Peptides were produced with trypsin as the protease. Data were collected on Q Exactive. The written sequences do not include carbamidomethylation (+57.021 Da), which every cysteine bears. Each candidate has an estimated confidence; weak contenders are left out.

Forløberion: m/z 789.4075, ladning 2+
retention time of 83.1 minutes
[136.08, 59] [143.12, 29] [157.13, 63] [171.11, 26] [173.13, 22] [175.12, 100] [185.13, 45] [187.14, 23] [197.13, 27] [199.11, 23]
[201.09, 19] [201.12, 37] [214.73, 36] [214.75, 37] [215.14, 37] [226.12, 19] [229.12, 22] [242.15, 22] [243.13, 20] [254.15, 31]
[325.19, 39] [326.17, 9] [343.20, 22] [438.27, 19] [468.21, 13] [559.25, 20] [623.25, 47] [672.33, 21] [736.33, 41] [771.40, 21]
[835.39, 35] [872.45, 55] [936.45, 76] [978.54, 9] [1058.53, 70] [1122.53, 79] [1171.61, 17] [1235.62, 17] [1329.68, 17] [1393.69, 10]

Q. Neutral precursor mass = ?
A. That works out to 1576.800 Da: (m/z − 1.00728) × 2.

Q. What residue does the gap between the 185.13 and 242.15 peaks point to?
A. The gap amounts to 57.02; the matching residue is glycine (G) at residue mass 57.02.

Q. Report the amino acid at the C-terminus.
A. R, arginine.

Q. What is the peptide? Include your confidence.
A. AIGTLWTVLGEM[+15.9949]DR [very high, 99%]

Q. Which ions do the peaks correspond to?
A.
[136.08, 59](unassigned) [143.12, 29](internal-IG-CO) [157.13, 63](a2) [171.11, 26](internal-IG) [173.13, 22](internal-TV-CO) [175.12, 100](y1) [185.13, 45](b2) [187.14, 23](internal-TL-CO) [197.13, 27](internal-TL-H2O) [199.11, 23](unassigned)
[201.09, 19](unassigned) [201.12, 37](internal-TV) [214.73, 36](unassigned) [214.75, 37](unassigned) [215.14, 37](internal-TL) [226.12, 19](unassigned) [229.12, 22](unassigned) [242.15, 22](b3) [243.13, 20](unassigned) [254.15, 31](unassigned)
[325.19, 39](b4-H2O) [326.17, 9](unassigned) [343.20, 22](b4) [438.27, 19](b5-H2O) [468.21, 13](unassigned) [559.25, 20](y5-CH4SO) [623.25, 47](y5) [672.33, 21](y6-CH4SO) [736.33, 41](y6) [771.40, 21](y7-CH4SO)
[835.39, 35](y7) [872.45, 55](y8-CH4SO) [936.45, 76](y8) [978.54, 9](unassigned) [1058.53, 70](y9-CH4SO) [1122.53, 79](y9) [1171.61, 17](y10-CH4SO) [1235.62, 17](unassigned) [1329.68, 17](y12-CH4SO) [1393.69, 10](unassigned)

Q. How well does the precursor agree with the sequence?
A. The calculated m/z is 789.4032, so the error is +5.4 ppm.